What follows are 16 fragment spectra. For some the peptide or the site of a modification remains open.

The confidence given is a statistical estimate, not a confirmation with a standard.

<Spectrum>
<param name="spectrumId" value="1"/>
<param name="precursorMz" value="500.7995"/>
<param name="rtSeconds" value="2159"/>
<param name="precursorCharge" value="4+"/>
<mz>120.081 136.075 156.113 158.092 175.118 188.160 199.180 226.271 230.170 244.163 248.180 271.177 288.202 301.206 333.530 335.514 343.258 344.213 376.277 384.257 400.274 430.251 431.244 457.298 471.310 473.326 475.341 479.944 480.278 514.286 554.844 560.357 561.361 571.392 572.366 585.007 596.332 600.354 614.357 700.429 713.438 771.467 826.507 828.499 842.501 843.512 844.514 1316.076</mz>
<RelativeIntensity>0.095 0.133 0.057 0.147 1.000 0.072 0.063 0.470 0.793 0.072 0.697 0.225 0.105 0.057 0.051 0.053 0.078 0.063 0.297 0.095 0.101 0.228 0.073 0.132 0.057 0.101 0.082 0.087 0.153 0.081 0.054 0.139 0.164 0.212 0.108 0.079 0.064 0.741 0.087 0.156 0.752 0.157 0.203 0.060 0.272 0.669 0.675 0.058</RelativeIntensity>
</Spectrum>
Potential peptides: unassigned

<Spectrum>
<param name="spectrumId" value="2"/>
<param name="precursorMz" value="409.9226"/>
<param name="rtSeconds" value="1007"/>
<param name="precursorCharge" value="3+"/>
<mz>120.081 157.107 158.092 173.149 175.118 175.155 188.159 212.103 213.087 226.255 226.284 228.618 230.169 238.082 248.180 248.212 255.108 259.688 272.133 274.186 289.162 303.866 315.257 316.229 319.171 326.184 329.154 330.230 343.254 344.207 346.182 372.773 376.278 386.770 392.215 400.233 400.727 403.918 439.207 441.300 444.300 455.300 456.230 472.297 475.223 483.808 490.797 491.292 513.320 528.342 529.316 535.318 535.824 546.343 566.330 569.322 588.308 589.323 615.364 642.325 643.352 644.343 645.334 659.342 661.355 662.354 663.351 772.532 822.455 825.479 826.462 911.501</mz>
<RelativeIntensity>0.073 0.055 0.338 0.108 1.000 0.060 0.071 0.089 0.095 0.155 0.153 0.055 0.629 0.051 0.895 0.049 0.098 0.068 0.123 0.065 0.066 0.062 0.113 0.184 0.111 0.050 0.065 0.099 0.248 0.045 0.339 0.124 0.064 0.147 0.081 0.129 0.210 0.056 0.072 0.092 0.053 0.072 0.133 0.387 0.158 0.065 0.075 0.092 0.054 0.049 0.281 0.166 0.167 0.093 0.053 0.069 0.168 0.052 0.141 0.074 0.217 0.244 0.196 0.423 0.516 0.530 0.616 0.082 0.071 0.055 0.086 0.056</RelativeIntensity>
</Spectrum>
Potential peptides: none found

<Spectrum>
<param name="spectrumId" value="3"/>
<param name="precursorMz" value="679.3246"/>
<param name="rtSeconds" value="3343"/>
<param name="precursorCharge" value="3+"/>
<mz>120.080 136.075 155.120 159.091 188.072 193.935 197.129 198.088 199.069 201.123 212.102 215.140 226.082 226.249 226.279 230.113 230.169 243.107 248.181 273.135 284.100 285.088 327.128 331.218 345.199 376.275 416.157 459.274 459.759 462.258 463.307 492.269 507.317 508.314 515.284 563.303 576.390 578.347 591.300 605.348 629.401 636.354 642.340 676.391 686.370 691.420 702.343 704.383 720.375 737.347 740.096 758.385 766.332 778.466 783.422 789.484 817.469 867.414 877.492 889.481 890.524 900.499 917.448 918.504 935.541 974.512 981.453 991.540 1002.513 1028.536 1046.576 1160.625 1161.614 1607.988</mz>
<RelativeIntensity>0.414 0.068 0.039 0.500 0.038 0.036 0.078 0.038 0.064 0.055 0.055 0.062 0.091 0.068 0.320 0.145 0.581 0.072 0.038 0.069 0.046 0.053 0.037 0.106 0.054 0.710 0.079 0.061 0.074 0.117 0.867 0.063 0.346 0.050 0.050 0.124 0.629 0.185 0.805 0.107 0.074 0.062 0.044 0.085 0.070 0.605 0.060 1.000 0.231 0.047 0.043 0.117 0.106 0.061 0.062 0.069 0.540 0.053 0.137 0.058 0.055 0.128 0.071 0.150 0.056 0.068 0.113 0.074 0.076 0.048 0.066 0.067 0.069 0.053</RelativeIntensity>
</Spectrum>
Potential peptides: unidentified

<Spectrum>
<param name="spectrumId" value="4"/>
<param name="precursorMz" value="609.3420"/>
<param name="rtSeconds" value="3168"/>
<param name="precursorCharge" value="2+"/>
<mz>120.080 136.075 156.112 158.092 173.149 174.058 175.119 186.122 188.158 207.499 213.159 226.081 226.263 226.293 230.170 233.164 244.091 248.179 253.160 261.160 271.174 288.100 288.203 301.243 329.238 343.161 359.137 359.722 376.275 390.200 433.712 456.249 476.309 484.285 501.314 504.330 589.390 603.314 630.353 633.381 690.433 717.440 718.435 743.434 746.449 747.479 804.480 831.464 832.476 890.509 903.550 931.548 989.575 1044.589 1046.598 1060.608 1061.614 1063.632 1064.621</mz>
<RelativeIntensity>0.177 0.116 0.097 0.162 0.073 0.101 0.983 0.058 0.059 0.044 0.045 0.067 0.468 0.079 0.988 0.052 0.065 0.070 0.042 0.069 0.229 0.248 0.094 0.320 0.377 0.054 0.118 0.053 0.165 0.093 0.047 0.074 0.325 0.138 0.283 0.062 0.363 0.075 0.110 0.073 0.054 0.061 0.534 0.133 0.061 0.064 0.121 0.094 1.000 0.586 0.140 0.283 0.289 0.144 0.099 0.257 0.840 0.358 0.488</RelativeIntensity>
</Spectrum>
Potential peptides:
* (ac)-MNALLEQK(tmt) | 0.85
* something unlisted | 0.15
Elemental formula: C50[13C]4H93N12[15N]O16S; Source protein: Ankyrin repeat domain-containing protein 40 (ANKRD40, Q6AI12); Residues: 1-8; Order not fixed by the main ion series: none
Assignments: 376.275 y1+; 504.330 y2+; 633.381 y3+; 174.058 b1+; 288.100 b2+; 359.137 b3+; 230.170 tag ion

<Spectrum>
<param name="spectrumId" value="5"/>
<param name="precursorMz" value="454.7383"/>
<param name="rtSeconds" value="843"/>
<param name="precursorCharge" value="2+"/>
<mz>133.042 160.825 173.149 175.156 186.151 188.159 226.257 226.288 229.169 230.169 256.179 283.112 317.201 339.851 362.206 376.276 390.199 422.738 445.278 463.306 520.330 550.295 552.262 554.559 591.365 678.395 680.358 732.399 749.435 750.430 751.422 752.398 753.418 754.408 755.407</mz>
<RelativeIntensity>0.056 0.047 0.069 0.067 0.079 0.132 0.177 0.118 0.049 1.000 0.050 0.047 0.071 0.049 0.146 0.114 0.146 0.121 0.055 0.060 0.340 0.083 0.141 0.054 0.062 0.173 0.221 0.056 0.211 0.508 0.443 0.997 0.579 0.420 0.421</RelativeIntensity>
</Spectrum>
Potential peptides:
* (ac)-MGASGSK(tmt) | 0.70
* something unlisted | 0.30
Assignments: 376.276 y1+; 463.306 y2+; 520.330 y3+; 678.395 y5+; 230.169 tag ion

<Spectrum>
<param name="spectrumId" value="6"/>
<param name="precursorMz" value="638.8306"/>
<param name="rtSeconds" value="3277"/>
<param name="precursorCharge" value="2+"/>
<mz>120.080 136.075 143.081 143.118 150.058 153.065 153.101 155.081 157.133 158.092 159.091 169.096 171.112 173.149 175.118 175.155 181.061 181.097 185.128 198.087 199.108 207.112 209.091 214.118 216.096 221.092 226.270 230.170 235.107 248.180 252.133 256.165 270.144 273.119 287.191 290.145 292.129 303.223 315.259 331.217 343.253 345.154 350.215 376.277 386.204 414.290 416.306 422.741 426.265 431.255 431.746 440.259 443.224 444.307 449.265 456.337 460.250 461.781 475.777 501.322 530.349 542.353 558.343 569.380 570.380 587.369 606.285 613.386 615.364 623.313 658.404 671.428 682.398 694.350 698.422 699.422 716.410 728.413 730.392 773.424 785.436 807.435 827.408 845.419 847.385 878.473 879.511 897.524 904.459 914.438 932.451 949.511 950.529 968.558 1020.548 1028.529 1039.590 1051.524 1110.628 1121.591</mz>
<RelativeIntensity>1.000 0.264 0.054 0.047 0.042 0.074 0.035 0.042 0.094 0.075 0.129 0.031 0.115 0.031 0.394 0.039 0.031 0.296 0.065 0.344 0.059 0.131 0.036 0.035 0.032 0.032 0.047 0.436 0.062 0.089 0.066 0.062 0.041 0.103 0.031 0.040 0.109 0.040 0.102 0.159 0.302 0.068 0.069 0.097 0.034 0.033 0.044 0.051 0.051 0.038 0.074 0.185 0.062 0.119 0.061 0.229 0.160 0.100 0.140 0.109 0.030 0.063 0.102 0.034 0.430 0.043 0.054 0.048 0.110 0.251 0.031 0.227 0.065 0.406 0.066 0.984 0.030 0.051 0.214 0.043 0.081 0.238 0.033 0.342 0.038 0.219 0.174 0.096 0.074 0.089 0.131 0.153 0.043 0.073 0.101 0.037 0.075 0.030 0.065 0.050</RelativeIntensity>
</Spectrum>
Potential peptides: unassigned

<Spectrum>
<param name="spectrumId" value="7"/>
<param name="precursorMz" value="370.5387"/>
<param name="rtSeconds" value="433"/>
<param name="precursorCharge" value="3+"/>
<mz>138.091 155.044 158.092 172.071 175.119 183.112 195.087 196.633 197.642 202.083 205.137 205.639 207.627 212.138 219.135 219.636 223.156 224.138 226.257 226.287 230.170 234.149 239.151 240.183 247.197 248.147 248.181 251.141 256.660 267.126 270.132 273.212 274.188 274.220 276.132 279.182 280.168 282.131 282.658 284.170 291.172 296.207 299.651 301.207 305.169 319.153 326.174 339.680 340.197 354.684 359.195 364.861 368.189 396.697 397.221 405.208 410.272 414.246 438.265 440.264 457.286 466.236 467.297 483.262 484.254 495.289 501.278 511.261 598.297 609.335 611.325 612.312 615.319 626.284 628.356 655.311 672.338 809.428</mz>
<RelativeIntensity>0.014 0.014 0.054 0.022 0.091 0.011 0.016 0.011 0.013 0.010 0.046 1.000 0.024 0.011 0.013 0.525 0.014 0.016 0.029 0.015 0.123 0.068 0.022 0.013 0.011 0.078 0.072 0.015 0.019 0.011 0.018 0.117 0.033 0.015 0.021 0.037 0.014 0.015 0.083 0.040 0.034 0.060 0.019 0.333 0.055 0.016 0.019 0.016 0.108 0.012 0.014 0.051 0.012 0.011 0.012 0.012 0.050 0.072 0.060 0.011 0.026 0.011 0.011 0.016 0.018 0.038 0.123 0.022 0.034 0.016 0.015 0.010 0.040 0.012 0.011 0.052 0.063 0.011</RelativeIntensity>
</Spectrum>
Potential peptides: unknown

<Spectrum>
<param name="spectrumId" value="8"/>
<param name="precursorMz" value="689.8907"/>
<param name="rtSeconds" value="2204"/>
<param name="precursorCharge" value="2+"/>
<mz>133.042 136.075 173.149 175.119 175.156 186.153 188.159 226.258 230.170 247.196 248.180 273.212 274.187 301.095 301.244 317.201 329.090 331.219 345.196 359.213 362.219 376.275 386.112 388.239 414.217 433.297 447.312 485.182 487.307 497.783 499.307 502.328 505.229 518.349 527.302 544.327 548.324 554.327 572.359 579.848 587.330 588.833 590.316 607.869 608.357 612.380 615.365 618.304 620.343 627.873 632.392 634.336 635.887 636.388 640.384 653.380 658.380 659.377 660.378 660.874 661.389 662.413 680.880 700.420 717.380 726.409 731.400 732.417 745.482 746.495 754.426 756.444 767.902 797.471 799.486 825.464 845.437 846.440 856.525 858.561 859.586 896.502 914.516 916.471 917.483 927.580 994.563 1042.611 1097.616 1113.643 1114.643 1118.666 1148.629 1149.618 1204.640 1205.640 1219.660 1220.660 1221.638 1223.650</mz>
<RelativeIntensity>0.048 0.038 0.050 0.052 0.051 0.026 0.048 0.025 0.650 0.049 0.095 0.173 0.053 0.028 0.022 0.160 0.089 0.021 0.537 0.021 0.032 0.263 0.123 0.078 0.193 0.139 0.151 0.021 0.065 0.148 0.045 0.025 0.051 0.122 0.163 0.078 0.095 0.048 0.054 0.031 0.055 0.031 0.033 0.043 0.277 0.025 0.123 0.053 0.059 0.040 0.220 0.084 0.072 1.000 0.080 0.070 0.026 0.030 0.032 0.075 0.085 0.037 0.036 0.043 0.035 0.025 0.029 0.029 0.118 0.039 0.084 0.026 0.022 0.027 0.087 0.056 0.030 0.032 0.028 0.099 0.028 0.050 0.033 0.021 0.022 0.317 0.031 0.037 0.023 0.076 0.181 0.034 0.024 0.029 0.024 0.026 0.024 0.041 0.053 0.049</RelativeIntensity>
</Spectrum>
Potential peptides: unknown

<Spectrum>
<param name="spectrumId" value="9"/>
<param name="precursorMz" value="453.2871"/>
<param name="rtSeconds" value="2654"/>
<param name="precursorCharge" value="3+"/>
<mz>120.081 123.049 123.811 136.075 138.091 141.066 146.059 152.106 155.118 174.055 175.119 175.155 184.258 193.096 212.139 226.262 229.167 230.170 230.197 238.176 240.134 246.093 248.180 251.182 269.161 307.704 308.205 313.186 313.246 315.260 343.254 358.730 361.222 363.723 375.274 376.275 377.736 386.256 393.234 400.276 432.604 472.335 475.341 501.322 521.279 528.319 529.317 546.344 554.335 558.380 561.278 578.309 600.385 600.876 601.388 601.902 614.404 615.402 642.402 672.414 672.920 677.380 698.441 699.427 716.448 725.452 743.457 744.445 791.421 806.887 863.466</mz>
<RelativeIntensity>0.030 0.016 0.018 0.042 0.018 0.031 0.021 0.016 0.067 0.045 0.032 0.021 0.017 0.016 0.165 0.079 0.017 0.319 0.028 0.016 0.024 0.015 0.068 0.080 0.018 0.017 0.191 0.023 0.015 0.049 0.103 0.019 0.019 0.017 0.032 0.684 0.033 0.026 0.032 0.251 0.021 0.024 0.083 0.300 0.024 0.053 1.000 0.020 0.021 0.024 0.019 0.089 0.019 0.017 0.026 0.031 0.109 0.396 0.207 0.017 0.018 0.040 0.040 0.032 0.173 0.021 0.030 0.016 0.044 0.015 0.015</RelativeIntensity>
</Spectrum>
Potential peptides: no reliable match

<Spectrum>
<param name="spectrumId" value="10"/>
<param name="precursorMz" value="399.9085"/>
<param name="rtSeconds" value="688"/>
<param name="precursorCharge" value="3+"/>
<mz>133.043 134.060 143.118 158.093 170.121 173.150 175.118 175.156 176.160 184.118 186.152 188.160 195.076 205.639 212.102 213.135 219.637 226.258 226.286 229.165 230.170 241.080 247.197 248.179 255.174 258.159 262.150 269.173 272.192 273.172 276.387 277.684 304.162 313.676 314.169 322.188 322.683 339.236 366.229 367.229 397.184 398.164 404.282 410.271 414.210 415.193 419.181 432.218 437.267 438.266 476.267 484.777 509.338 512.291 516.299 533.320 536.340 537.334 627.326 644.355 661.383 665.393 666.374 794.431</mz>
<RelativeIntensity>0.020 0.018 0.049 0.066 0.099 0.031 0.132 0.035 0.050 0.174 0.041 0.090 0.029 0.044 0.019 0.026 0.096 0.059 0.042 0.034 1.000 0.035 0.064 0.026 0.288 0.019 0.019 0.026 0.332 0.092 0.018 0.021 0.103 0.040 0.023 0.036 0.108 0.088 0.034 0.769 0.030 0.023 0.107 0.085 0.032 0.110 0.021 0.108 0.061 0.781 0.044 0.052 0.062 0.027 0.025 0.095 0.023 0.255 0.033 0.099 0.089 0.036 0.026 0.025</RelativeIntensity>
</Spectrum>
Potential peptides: no peptide assigned

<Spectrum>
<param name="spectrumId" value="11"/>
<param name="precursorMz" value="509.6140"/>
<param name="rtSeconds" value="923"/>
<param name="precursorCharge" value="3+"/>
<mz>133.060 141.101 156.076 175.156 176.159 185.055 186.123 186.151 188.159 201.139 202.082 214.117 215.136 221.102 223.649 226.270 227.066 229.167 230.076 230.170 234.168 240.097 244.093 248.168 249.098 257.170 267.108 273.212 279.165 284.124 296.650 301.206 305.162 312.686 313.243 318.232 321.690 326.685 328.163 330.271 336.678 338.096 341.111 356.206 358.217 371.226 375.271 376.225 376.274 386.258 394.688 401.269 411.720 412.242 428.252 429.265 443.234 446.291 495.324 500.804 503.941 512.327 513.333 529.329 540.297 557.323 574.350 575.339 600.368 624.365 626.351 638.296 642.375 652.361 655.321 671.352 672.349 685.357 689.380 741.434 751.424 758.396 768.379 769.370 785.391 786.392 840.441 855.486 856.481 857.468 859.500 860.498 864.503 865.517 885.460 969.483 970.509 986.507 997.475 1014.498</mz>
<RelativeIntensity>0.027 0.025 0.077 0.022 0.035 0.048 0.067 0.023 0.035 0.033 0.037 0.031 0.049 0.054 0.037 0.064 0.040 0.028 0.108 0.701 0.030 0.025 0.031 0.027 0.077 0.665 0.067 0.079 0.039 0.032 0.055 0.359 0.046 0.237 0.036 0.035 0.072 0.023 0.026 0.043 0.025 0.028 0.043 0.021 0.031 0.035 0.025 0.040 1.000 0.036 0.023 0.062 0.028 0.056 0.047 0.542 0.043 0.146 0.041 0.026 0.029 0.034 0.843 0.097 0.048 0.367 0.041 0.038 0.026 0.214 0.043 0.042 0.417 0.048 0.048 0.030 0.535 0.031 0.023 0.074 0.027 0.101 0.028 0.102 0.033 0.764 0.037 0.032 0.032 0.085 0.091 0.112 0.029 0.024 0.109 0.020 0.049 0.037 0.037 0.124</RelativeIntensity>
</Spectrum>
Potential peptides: no confident match

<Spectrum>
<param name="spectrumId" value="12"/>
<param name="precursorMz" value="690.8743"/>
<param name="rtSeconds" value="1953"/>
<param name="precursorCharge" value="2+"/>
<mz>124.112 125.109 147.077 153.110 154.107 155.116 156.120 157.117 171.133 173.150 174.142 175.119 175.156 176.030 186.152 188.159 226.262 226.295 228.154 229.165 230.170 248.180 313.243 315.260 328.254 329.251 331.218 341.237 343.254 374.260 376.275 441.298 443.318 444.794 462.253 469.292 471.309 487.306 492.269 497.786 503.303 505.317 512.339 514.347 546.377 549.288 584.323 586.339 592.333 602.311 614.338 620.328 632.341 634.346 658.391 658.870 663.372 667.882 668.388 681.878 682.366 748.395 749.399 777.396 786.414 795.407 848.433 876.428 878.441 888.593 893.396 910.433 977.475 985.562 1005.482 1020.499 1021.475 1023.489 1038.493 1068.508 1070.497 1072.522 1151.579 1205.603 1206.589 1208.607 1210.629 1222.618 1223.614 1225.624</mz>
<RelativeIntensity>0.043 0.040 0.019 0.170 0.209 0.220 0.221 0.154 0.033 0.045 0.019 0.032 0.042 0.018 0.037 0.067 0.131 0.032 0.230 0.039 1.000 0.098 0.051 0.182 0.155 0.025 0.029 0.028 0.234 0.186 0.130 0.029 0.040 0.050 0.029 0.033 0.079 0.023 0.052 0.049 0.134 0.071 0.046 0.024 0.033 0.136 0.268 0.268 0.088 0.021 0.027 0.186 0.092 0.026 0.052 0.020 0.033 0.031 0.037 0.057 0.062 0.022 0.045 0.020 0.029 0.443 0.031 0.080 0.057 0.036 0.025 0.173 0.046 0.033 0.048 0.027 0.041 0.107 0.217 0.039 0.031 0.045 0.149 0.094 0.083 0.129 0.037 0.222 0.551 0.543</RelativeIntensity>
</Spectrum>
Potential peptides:
* (tmt)-IQEEM(ox)EK(tmt) | 0.30
* something unlisted | 0.70
Assignments: 376.275 y1+; 505.317 y2+; 910.433 y5+; 1038.493 y6+; 343.254 b1+; 471.309 b2+; 876.428 b5+; 1005.482 b6+; 487.306 y2-H2O+; 634.346 y3-H2O+; 893.396 y5-NH3+; 1020.499 y6-H2O+; 1021.475 y6-NH3+; 315.260 a1+; 443.318 a2+; 848.433 a5+; 977.475 a6+; 658.870 parent-CH4SO++; 681.878 parent-H2O++; 682.366 parent-NH3++; 230.170 tag ion

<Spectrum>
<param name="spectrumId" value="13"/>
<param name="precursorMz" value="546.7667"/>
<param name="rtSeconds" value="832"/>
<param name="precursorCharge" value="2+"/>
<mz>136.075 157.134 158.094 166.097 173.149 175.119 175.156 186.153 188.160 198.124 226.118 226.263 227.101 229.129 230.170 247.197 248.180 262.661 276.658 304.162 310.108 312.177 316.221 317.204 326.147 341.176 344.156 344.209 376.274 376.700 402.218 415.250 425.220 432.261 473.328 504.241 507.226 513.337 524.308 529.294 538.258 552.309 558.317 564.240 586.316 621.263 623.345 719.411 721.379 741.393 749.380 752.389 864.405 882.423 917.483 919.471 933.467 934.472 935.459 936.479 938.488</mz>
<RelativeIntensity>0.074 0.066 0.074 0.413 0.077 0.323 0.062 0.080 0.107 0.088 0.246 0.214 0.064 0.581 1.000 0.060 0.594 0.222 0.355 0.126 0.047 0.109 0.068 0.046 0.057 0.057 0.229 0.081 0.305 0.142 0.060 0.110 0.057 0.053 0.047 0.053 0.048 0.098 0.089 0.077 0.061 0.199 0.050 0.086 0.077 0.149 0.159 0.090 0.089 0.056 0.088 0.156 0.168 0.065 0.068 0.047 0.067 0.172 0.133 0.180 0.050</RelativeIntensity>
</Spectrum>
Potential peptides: no confident match

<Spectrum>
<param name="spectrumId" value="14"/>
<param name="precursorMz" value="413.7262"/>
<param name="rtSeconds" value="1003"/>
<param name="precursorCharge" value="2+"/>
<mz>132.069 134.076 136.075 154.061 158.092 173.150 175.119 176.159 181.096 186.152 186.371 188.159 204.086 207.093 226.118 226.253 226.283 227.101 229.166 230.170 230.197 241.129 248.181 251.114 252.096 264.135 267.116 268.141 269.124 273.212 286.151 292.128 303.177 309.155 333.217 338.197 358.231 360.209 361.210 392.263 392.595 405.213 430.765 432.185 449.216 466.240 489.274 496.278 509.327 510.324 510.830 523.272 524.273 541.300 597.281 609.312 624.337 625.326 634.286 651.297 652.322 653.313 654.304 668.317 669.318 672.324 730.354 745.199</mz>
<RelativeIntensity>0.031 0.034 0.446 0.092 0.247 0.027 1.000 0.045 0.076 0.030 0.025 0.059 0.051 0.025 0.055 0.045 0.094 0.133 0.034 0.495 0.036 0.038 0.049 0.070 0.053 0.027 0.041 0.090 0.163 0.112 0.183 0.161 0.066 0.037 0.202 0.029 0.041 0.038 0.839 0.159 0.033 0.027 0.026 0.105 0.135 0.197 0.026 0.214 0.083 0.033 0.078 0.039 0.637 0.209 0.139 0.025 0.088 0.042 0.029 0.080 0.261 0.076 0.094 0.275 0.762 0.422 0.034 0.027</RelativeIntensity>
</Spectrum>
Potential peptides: not identified

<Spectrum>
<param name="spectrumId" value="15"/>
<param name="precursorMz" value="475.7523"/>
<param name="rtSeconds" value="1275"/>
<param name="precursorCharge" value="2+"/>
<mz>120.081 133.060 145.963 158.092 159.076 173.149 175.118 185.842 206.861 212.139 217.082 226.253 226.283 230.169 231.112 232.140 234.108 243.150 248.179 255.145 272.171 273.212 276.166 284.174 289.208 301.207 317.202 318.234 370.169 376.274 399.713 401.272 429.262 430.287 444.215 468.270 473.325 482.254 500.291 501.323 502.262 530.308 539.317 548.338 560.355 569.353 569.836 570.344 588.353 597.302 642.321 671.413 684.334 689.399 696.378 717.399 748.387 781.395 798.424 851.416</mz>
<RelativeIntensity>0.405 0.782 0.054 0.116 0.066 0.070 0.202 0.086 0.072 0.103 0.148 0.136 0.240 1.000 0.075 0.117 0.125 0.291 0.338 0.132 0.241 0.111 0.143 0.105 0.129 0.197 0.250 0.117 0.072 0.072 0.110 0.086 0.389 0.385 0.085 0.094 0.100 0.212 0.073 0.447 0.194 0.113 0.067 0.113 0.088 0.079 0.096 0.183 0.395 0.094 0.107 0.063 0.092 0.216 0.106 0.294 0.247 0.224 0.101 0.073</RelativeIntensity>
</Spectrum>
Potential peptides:
* (tmt)-SLASETN | 0.80
* something unlisted | 0.20
Assignments: 133.060 y1+; 234.108 y2+; 317.202 b1+; 430.287 b2+; 501.323 b3+; 588.353 b4+; 717.399 b5+; 217.082 y2-NH3+; 570.344 b4-H2O+; 289.208 a1+; 473.325 a3+; 689.399 a5+; 230.169 tag ion

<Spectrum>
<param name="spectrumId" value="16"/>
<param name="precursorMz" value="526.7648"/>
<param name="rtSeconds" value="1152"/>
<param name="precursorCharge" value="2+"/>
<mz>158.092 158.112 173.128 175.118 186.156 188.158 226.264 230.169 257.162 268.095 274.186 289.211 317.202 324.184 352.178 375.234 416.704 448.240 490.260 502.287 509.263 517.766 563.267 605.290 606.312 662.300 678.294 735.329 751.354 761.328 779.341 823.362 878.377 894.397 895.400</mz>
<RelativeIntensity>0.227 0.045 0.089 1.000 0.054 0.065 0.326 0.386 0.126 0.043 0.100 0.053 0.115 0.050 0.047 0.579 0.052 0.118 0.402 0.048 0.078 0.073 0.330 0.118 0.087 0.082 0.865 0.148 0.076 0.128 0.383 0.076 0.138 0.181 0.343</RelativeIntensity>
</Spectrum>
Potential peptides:
* (tmt)-MSDDISR | 0.45
* something unlisted | 0.55
Assignments: 175.118 y1+; 375.234 y3+; 490.260 y4+; 605.290 y5+; 448.240 b2+; 563.267 b3+; 678.294 b4+; 158.092 y1-NH3+; 230.169 tag ion

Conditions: The material is from Homo sapiens. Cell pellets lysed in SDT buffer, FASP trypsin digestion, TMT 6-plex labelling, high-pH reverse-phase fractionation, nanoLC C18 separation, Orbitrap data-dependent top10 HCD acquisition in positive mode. Experimental condition: strain: SaOS-2; material: osteosarcoma cells; tmt mix: MST4 overexpression and empty vector control, three replicates each. enzyme=trypsin. Note that the data were acquired on Orbitrap Fusion with HCD fragmentation.